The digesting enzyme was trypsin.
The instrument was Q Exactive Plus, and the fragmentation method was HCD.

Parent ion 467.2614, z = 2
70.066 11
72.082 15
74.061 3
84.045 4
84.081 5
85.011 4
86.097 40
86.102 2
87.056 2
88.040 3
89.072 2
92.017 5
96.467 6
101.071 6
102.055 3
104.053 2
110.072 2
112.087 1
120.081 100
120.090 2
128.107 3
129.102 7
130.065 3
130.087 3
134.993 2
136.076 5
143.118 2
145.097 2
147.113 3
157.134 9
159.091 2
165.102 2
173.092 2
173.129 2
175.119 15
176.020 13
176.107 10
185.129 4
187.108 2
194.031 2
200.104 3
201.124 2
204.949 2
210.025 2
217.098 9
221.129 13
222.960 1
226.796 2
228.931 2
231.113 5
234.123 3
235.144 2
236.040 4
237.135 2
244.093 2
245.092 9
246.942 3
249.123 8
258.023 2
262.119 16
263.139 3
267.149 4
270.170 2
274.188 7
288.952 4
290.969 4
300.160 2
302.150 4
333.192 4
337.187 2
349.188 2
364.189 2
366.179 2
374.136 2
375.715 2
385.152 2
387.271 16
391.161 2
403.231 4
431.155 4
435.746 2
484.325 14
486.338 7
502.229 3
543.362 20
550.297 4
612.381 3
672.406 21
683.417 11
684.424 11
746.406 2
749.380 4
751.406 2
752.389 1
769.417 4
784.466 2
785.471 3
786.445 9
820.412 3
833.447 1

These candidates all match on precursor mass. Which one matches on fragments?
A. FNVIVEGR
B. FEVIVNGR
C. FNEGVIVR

C.

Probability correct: 0.99
Annotated peaks:
mz,ion
72.08,V immonium
84.05,E-H2O immonium
86.10,L/I immonium
87.06,N immonium
102.06,E immonium
112.09,R-NH3 immonium
120.08,F immonium
175.12,y1
234.12,a2
244.09,NE internal
245.09,b2-NH3
262.12,b2
274.19,y2
374.14,b3-NH3
387.27,y3
391.16,b3
431.16,b4-NH3
486.34,y4
543.36,y5
672.41,y6
769.42,y7-NH3
786.45,y7